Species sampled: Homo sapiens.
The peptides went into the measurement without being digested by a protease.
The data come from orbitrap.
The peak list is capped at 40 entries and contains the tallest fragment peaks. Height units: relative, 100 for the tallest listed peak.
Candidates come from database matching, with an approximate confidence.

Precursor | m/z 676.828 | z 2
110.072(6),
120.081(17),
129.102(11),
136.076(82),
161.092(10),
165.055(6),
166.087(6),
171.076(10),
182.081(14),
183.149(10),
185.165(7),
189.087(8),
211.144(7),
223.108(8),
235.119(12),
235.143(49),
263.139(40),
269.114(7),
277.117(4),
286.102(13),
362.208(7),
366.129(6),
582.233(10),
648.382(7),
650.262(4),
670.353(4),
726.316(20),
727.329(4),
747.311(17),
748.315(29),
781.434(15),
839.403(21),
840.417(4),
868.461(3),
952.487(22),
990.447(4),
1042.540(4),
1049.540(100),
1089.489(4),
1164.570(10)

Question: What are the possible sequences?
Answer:
- TSDPLIRWDSY | very strong, 99%

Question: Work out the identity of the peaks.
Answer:
182.081,y1
269.114,y2
726.316,y5
839.403,y6
952.487,y7
1049.540,y8
1164.570,y9
189.087,b2
366.129,y3-H2O
171.076,b2-H2O
286.102,b3-H2O
161.092,a2
183.149,int(PL-CO)
211.144,int(PL)
781.434,int(PLIRWD)
136.076,imm. Y

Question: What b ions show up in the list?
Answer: b2.

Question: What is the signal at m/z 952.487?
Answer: The peak at m/z 952.487 is assigned to y7, which represents the last 7 residues (LIRWDSY), charge 1+.